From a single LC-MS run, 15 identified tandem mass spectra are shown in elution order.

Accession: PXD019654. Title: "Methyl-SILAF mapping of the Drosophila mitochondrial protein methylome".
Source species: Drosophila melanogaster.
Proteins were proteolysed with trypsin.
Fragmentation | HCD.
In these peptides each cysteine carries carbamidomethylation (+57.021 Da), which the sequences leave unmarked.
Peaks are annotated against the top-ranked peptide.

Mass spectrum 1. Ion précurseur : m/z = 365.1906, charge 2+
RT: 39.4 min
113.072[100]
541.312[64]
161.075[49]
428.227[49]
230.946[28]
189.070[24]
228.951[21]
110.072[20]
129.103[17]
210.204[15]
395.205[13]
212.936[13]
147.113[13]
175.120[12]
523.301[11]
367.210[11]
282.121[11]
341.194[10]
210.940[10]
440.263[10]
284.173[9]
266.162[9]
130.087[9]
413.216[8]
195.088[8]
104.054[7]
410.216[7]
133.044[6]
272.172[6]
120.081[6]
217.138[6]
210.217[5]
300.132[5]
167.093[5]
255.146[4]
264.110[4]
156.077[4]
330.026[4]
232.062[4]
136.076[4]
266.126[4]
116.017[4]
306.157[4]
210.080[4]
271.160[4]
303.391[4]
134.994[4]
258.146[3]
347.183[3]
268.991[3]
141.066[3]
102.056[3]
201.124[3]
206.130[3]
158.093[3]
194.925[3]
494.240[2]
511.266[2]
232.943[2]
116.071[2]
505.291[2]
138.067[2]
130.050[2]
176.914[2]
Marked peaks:
147.113,y1
284.173,y2
341.194,y3
428.227,y4
541.312,y5
271.160,y5^2
189.070,b2
129.103,y1-H2O
130.087,y1-NH3
266.162,y2-H2O
410.216,y4-H2O
523.301,y5-H2O
161.075,a2
258.146,int LSG
264.110,int SGH-H2O
282.121,int SGH
395.205,int LSGH
104.054,Imm-M
110.072,Imm-H
First choice: GMLSGHK [0.99]
Share of listed intensity explained: 48%

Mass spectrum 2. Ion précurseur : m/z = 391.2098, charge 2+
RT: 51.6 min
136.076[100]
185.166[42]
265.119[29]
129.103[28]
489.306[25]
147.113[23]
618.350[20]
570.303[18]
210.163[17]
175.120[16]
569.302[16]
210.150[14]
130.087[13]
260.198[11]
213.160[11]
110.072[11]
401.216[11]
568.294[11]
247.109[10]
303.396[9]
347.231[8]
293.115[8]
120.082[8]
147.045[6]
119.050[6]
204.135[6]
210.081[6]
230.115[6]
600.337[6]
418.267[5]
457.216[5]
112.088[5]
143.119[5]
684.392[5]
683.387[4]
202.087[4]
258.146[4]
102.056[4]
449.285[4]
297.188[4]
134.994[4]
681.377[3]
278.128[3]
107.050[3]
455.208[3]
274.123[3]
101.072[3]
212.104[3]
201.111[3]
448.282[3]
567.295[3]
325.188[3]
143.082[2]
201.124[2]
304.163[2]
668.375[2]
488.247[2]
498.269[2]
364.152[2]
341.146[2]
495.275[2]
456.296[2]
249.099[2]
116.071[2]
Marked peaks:
147.113,y1
260.198,y2
347.231,y3
418.267,y4
489.306,y5
618.350,y6
293.115,b2
364.152,b3
129.103,y1-H2O
130.087,y1-NH3
201.124,y4-NH3^2
600.337,y6-H2O
265.119,a2
143.082,int AA
212.104,int AAS-H2O
230.115,int AAS
102.056,Imm-E
136.076,Imm-Y
First choice: YEAASLK [0.99]
Share of listed intensity explained: 49%

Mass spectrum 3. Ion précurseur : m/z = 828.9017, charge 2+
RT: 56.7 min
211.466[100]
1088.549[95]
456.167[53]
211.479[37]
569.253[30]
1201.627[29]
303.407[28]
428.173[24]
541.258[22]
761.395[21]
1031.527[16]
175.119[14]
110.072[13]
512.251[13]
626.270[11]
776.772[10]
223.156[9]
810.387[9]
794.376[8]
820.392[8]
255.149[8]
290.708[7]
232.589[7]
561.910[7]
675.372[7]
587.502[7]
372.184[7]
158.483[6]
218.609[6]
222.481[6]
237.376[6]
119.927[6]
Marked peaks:
175.119,y1
761.395,y8
1031.527,y11
1088.549,y12
1201.627,y13
456.167,b4
569.253,b5
626.270,b6
428.173,a4
541.258,a5
820.392,precursor-NH3^2
110.072,Imm-H
First choice: ASCHIGGNVSTNAGGVR [0.90]
Share of listed intensity explained: 53%

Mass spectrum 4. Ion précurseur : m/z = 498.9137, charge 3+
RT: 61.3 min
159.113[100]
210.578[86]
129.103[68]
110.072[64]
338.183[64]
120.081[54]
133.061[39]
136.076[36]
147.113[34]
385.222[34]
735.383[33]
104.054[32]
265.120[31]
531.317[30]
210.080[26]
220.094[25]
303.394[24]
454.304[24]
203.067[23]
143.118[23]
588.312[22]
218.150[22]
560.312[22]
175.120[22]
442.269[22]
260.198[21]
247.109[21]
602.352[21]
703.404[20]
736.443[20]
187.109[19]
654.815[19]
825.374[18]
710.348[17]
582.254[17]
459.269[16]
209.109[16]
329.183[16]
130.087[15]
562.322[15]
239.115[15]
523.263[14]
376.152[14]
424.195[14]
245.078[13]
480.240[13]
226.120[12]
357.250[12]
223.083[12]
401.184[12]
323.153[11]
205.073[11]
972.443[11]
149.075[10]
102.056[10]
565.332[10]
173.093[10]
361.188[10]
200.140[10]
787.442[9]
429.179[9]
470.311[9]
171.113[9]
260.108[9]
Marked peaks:
175.120,y1
459.269,y4
588.312,y5
735.383,y6
654.815,y11^2
187.109,b2
159.113,a2
102.056,Imm-E
120.081,Imm-F
First choice: SVDESNKFEVQGR [0.90]
Share of listed intensity explained: 20%

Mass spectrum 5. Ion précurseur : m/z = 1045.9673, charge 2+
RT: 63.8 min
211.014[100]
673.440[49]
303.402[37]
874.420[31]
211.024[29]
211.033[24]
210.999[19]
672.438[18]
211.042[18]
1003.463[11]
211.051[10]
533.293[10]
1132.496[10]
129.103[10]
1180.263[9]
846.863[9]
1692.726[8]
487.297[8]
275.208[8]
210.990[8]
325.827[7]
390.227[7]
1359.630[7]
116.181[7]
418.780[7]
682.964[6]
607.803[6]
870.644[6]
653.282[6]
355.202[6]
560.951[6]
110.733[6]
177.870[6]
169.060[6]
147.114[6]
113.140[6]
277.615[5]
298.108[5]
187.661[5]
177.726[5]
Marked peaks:
147.114,y1
275.208,y2
533.293,y4
874.420,y7
1003.463,y8
1132.496,y9
1359.630,y11
129.103,y1-H2O
First choice: QATVGDCNIEEPEDEEKK [0.90]
Share of listed intensity explained: 17%

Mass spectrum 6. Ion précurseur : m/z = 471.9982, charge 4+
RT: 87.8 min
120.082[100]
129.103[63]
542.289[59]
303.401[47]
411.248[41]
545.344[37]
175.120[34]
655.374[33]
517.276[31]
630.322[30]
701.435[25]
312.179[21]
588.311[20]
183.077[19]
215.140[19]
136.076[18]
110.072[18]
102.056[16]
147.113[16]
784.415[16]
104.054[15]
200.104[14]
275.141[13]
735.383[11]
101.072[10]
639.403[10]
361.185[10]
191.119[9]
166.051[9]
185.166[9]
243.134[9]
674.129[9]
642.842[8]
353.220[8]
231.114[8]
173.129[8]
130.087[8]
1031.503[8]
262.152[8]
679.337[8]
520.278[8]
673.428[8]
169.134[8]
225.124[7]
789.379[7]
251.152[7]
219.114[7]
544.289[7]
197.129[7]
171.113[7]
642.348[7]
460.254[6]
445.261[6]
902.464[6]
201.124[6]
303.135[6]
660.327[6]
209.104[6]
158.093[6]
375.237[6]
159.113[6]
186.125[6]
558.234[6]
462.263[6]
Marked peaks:
175.120,y1
312.179,y2
411.248,y3
542.289,y4
655.374,y5
784.415,y6
642.842,y11^2
200.104,b2
158.093,y1-NH3
183.077,b2-NH3
101.072,Imm-Q
102.056,Imm-E
104.054,Imm-M
110.072,Imm-H
First choice: AQGGSSLKDGSLELMVHR [0.90]
Share of listed intensity explained: 31%

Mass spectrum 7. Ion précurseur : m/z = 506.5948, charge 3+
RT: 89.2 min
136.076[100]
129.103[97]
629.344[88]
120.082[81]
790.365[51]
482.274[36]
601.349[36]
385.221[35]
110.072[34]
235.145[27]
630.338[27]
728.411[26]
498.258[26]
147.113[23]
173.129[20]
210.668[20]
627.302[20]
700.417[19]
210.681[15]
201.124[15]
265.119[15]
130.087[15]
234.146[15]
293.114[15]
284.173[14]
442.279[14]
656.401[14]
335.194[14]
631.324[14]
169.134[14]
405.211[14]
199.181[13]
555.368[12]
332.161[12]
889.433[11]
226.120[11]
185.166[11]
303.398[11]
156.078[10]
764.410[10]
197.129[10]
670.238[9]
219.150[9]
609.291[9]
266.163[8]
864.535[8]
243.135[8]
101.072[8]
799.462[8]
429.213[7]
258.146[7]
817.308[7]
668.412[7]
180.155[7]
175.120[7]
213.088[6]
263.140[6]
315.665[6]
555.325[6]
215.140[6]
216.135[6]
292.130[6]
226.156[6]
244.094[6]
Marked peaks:
147.113,y1
234.146,y2
335.194,y3
498.258,y4
627.302,y5
790.365,y6
889.433,y7
385.221,b3
482.274,b4
629.344,b5
728.411,b6
129.103,y1-H2O
130.087,y1-NH3
216.135,y2-H2O
609.291,y5-H2O
601.349,a5
700.417,a6
235.145,int VY-CO
263.140,int VY
265.119,int YT
293.114,int YE
120.082,Imm-F
136.076,Imm-Y
First choice: RVEPFVYEYTSK [0.99]
Share of listed intensity explained: 63%

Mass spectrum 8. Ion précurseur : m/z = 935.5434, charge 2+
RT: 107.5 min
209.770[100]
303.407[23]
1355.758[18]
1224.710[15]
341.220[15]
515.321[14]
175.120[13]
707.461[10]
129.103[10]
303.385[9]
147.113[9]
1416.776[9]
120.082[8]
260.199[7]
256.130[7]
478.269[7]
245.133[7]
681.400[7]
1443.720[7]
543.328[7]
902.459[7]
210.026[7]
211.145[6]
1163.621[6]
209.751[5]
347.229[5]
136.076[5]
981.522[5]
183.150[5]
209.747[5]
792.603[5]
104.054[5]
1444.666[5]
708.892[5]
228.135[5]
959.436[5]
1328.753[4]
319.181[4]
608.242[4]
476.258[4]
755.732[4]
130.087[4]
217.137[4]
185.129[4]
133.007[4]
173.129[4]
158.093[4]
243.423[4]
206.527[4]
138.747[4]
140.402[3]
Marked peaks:
147.113,y1
260.199,y2
347.229,y3
515.321,y5
1163.621,y11
1416.776,y13
708.892,y13^2
341.220,b4
707.461,b7
1224.710,b12
1355.758,b13
129.103,y1-H2O
130.087,y1-NH3
476.258,y9-H2O^2
256.130,int PAS
104.054,Imm-M
First choice: VALGIPRPPPPEMPASLK [0.90]
Share of listed intensity explained: 32%

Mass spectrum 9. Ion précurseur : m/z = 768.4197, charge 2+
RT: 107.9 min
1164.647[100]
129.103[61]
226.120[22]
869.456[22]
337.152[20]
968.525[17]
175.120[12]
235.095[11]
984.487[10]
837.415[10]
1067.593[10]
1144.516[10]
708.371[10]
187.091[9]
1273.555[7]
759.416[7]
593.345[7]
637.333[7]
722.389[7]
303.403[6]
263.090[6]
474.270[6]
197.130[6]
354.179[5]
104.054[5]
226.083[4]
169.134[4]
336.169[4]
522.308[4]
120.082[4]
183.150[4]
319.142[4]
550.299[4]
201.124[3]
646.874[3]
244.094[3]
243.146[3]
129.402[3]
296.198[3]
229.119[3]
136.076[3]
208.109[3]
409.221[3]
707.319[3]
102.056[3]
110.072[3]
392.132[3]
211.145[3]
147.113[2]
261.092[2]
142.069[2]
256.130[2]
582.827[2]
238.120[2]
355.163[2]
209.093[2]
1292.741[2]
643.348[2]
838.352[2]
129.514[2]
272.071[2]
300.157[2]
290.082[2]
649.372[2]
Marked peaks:
175.120,y1
409.221,y3
522.308,y4
593.345,y5
722.389,y6
869.456,y7
968.525,y8
1067.593,y9
1164.647,y10
582.827,y10^2
1292.741,y11
646.874,y11^2
244.094,b2
226.083,b2-H2O
354.179,b3-H2O
355.163,b3-NH3
550.299,b5-H2O
649.372,b6-H2O
102.056,a1
759.416,precursor-H2O^2
169.134,int PV-CO
197.130,int PV
243.146,int NK
296.198,int PVV
643.348,int PVVFEA
120.082,Imm-F
136.076,Imm-Y
First choice: ENKPVVFEALAYR [0.99]
Share of listed intensity explained: 49%
Another precursor seems to contribute: MMECFEAYGLER [z=2] - b2 263.090, b3 392.132, y4 474.270, y5 637.333, y6 708.371, y7 837.415, y8 984.487, y9 1144.516, y10 1273.555

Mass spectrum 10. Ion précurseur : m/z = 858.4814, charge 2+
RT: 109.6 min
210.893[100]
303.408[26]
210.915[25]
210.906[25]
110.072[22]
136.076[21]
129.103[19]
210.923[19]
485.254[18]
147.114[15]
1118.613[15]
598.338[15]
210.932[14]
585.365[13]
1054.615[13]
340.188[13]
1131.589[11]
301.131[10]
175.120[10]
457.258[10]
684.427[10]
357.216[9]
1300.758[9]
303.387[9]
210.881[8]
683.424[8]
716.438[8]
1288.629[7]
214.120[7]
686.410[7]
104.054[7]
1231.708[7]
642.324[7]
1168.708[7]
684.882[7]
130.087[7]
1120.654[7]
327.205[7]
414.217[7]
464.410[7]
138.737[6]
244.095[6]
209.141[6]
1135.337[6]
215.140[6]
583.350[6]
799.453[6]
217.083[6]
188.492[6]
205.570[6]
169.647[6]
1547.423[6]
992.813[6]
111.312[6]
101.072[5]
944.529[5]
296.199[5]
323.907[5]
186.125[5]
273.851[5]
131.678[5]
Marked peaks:
147.114,y1
585.365,y5
686.410,y6
1118.613,y10
1231.708,y11
684.882,y12^2
485.254,b4
598.338,b5
1131.589,b10
129.103,y1-H2O
130.087,y1-NH3
1054.615,y10-CH4SO
457.258,a4
340.188,int PEL
414.217,int IYH
104.054,Imm-M
110.072,Imm-H
136.076,Imm-Y
First choice: AIYHLTM(+15.99)LATPELVK [0.90]
Share of listed intensity explained: 33%

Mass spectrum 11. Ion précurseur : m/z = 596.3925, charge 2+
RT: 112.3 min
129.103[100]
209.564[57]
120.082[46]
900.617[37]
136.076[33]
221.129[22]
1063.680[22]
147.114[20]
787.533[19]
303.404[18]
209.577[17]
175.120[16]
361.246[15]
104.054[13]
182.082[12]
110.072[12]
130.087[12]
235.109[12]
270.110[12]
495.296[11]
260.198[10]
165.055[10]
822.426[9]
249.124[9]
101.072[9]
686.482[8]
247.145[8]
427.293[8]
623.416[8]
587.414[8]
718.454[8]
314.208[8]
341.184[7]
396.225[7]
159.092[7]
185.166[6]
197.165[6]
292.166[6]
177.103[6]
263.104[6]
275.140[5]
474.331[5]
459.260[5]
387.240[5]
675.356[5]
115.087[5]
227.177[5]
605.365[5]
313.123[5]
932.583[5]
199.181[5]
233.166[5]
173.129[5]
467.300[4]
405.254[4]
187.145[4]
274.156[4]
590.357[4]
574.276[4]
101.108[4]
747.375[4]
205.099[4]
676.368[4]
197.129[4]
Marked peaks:
147.114,y1
260.198,y2
361.246,y3
474.331,y4
587.414,y5
686.482,y6
787.533,y7
900.617,y8
1063.680,y9
292.166,b2
405.254,b3
605.365,b5
718.454,b6
932.583,b8
129.103,y1-H2O
130.087,y1-NH3
274.156,b2-H2O
275.140,b2-NH3
387.240,b3-H2O
101.108,a1
314.208,int LTV
427.293,int LTVL
136.076,Imm-Y
First choice: KYLTVLITLK [0.99]
Share of listed intensity explained: 46%

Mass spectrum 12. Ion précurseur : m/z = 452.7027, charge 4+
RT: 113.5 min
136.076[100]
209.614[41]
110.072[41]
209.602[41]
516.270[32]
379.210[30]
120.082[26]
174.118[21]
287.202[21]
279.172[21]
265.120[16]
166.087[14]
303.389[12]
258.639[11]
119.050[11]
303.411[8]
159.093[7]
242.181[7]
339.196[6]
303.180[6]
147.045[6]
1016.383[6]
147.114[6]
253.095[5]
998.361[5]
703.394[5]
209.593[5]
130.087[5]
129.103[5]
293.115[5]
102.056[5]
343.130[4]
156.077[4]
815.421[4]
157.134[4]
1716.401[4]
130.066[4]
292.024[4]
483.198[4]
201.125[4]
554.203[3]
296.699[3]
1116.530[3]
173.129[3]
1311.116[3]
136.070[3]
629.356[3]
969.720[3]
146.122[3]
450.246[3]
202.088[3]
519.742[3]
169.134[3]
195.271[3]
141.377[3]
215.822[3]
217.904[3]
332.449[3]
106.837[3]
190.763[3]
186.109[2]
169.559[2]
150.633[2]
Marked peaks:
379.210,y3
516.270,y4
258.639,y4^2
629.356,y5
815.421,y7
1116.530,y9
293.115,b2
265.120,a2
253.095,int DH
554.203,int DHWD
102.056,Imm-E
110.072,Imm-H
120.082,Imm-F
136.076,Imm-Y
159.093,Imm-W
First choice: YEFDHWDDAIHGFR [0.90]
Share of listed intensity explained: 46%

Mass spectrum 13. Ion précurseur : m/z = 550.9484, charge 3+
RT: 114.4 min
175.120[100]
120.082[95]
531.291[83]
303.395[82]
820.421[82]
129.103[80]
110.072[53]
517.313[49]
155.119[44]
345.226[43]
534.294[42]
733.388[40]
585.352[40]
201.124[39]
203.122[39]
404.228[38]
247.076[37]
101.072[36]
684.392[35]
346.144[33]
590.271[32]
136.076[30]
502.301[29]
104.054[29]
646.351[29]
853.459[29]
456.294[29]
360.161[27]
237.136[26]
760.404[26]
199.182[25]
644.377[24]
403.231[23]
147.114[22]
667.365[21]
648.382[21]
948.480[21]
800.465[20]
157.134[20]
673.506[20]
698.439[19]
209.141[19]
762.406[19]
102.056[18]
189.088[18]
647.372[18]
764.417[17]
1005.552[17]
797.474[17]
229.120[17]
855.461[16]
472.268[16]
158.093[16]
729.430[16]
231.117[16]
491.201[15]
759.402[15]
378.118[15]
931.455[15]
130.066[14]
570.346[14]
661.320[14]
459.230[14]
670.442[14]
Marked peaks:
175.120,y1
404.228,y3
517.313,y4
646.351,y5
733.388,y6
820.421,y7
948.480,y8
531.291,y9^2
231.117,b2
346.144,b3
590.271,b5
158.093,y1-NH3
931.455,y8-NH3
203.122,a2
360.161,int DML
378.118,int MDM
491.201,int MDML
101.072,Imm-Q
102.056,Imm-E
104.054,Imm-M
First choice: VMDMLLQSSELTQR [0.99]
Share of listed intensity explained: 37%

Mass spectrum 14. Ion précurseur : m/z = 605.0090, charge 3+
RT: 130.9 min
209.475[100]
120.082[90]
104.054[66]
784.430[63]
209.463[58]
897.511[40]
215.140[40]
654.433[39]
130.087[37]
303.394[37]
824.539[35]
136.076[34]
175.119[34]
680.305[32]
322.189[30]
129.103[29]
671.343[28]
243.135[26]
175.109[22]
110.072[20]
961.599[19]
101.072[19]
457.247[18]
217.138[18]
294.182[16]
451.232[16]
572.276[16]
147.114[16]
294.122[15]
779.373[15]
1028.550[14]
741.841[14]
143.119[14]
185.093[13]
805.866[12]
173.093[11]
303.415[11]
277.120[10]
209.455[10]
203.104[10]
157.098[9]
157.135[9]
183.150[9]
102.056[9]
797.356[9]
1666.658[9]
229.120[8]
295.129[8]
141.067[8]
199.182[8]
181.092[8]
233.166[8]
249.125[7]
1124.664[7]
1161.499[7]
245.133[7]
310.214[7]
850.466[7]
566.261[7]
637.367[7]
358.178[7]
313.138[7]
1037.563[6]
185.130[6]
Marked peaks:
175.119,y1
654.433,y6
824.539,y8
961.599,y9
1124.664,y10
850.466,y15^2
243.135,b2
671.343,b6-H2O
215.140,a2
310.214,int LPV
102.056,Imm-E
110.072,Imm-H
120.082,Imm-F
136.076,Imm-Y
First choice: LEEFVAYHGLPVLGLR [0.90]
Share of listed intensity explained: 30%

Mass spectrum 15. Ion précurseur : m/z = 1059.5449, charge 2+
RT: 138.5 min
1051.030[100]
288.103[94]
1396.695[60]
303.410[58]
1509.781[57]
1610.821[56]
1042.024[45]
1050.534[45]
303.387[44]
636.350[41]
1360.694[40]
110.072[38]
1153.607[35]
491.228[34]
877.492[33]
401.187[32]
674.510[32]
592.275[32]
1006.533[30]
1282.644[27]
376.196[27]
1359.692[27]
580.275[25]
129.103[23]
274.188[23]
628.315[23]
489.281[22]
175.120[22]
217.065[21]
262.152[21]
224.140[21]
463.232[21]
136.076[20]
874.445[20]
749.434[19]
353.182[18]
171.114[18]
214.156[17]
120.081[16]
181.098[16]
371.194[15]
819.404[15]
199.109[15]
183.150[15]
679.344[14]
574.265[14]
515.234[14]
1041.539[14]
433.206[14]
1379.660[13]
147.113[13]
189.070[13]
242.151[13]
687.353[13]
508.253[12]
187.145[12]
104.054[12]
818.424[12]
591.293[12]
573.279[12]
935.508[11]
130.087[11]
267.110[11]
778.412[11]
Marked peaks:
175.120,y1
262.152,y2
376.196,y3
489.281,y4
636.350,y5
749.434,y6
877.492,y7
1006.533,y8
1153.607,y9
1282.644,y10
1396.695,y11
1509.781,y12
1610.821,y13
874.445,y14^2
242.151,b2
371.194,b3
508.253,b4
1379.660,y11-NH3
224.140,b2-H2O
353.182,b3-H2O
491.228,b4-NH3
591.293,b5-H2O
592.275,b5-NH3
818.424,b7-H2O
819.404,b7-NH3
214.156,a2
1050.534,precursor-H2O^2
1051.030,precursor-NH3^2
267.110,int EH
110.072,Imm-H
120.081,Imm-F
First choice: QLEHTLNEFEQLFLNSR [0.99]
Share of listed intensity explained: 54%